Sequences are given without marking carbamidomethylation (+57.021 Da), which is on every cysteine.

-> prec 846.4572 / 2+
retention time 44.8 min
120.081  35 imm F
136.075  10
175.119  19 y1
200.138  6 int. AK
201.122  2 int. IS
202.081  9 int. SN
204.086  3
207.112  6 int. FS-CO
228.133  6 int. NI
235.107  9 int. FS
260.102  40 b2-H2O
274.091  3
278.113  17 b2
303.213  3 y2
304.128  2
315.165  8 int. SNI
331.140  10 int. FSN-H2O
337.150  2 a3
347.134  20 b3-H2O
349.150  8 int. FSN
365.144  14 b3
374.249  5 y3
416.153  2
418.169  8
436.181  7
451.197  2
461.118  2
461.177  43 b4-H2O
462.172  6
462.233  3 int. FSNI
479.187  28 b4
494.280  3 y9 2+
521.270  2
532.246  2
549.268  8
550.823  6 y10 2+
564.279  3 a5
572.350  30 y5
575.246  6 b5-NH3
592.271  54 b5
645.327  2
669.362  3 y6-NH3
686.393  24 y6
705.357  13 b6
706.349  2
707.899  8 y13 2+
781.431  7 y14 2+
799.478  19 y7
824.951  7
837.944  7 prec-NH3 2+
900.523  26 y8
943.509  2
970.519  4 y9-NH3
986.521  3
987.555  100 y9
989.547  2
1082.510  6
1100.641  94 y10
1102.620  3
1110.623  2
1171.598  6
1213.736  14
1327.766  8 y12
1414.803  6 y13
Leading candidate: (carb)-SFSNIISTLNPTAKR [99%]
Calculated mass: 1690.9002 Da
Precursor mass error: -0.2 ppm
Protein match: Glutaminyl-peptide cyclotransferase (QPCT, Q16769)
Position in protein: 119-133
Organism: Homo sapiens
Neutral mass: 1690.900 Da

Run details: The sample originates from Homo sapiens. Sample details: material: urine; clinical group: healthy; extract: protein fraction (ultrafiltration retentate, digested); fraction: fraction 3-5; method: LC-MS/MS, Q Exactive. Fragmentation was done with HCD.